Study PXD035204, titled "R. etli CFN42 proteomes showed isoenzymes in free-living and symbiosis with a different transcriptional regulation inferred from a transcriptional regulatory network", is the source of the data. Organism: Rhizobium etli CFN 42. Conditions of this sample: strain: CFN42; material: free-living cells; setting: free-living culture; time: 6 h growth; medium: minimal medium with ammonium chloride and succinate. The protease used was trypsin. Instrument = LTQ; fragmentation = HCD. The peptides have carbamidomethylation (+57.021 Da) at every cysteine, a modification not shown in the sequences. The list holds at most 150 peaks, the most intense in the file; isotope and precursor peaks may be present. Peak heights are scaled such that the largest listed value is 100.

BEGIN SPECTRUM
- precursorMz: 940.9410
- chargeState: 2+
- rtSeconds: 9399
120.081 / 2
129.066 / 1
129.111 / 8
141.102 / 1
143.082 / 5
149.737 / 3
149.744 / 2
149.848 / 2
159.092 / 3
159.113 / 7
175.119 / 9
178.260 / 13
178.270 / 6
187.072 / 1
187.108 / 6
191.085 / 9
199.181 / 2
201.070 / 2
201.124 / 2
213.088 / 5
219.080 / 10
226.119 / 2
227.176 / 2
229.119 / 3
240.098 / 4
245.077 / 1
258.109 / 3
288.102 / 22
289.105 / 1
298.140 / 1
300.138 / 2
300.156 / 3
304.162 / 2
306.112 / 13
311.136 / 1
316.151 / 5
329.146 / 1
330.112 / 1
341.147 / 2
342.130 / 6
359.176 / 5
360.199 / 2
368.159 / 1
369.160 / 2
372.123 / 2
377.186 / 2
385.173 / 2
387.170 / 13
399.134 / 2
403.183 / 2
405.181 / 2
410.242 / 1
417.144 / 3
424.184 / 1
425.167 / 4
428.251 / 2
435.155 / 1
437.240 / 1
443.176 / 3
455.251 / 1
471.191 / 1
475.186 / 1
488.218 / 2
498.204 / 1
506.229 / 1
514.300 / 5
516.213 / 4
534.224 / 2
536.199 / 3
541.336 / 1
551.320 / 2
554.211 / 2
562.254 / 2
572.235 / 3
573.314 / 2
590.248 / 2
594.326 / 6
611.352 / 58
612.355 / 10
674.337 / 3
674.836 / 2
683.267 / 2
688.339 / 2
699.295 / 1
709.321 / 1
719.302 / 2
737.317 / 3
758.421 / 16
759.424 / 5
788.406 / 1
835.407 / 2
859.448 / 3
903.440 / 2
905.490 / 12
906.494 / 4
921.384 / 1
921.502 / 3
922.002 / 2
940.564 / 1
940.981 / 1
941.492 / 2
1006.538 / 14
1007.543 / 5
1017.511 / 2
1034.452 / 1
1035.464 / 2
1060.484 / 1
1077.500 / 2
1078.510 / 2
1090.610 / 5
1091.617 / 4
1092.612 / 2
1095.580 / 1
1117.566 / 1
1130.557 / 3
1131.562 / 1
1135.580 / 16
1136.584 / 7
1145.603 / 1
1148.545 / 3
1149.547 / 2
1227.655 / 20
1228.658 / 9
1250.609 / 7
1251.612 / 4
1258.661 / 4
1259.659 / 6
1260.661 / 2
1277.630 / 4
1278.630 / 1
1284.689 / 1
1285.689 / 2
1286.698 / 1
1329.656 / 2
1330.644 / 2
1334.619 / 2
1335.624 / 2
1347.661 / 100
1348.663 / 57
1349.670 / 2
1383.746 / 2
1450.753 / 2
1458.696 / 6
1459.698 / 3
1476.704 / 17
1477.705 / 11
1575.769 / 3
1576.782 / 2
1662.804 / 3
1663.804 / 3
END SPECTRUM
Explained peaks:
120.081,F immonium
159.113,internal SV-CO
175.119,y1
187.108,internal SV
191.085,a2
201.070,b2-H2O
201.124,internal VE-CO
213.088,internal PD
219.080,b2
229.119,internal VE
245.077,internal DE
288.102,b3-H2O
289.105,b3-H2O iso1
298.140,internal SVE-H2O
304.162,y2
306.112,b3
316.151,internal SVE
342.130,internal EPD
377.186,a4
387.170,b4-H2O
405.181,b4
437.240,internal PPLE
443.176,internal PDET
506.229,a5
514.300,y4
516.213,b5-H2O
534.224,b5
590.248,internal PDETF
594.326,y5-NH3
611.352,y5
612.355,y5 iso1
674.337,y11++
674.836,y11++ iso1
737.317,internal PDETFF
758.421,y6
759.424,y6 iso1
905.490,y7
906.494,y7 iso1
1006.538,y8
1007.543,y8 iso1
1117.566,y9-H2O
1135.580,y9
1136.584,y9 iso1
1250.609,y10
1251.612,y10 iso1
1329.656,y11-H2O
1330.644,y11-NH3
1347.661,y11
1348.663,y11 iso1
1349.670,y11 iso2
1458.696,y12-H2O
1459.698,y12-H2O iso1
1476.704,y12
1477.705,y12 iso1
1575.769,y13
1576.782,y13 iso1
1662.804,y14
1663.804,y14 iso1
Peptide: SMSVEPDETFFPPLER
Posterior probability: 99%
Mods: none
Calculated mass: 1879.8662 Da
Error: +0.7 ppm
From protein: Aminotransferase (aatCch, Q2K918)
Protein positions: 146-161
Observed mass: 1879.867 Da
Order not shown by the fragments: S1-M2, P13-L14